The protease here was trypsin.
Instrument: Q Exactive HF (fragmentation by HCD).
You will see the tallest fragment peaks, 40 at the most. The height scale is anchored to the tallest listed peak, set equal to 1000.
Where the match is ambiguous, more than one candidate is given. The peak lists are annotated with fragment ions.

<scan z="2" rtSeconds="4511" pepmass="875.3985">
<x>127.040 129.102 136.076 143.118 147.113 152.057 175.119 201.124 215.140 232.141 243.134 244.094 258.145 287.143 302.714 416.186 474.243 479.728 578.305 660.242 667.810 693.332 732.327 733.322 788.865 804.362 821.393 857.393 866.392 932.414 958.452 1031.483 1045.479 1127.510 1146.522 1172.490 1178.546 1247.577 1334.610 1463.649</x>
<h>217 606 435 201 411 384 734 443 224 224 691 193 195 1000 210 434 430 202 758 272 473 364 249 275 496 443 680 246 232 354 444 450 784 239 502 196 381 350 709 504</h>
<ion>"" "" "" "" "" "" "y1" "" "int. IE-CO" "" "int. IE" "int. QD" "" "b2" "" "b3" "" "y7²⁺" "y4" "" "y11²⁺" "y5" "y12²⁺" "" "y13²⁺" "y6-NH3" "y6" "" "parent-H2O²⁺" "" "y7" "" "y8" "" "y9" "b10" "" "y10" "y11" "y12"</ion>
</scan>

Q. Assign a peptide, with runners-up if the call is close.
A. (ac)-MIESTTSHQDFQQR - confident, 99%

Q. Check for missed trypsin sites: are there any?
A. No site was missed.